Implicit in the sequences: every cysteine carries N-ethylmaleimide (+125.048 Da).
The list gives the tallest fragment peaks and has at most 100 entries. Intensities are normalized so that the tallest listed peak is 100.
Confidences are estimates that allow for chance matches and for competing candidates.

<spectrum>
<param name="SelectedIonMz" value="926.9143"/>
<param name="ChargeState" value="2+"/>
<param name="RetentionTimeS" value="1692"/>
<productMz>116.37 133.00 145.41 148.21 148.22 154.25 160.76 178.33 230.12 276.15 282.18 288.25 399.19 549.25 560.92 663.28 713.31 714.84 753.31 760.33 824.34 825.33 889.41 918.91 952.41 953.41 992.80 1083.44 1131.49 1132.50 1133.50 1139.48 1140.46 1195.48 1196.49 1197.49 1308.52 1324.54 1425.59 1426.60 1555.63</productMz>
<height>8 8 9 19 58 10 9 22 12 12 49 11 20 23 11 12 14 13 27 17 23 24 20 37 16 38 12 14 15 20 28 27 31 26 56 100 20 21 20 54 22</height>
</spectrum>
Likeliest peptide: LSVETQGGEGAAGM(+15.99)GSEEK, probable
Mods: oxidation on M14
Molecular formula: C73H121N21O33S
Calculated mass: 1851.8156 Da
Intensity explained: 19%
Bond coverage: 6 of 18
Source protein: BY PROTMAP: gi|472582732|gb|EMS20403.1| protein of heat shock protein Hsp70 family [Rhodosporidium toruloides NP11] gi|647401986|emb|CDR48293.1| RHTO0S17e00562g1_1 [Rhodosporidium toruloides] (FGENESH: predicted gene_13.127, A0A0K3CT81)
Residues: 640-658
Precursor neutral mass: 1851.814 Da
Order taken from the database: L1-Q6, G7-E9, G10-A11, G13-M14, G15-E17, E18-K19
Peak annotations:
y2: 276.15
b3-H2O: 282.18
y5: 549.25
y7: 753.31
y8: 824.34
y10: 952.41
y13-CH4SO: 1131.49
y13: 1195.48

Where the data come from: The study's record names Yarrowia lipolytica and Rhodotorula toruloides. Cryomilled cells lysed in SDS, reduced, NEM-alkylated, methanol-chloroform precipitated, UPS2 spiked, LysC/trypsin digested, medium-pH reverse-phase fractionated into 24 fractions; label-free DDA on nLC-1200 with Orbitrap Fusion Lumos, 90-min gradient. Sample conditions: strain: IFO0880; material: cells; method: label-free data-dependent acquisition, Orbitrap Fusion Lumos. Enzymatic digestion was performed using trypsin. Acquired with HCD fragmentation.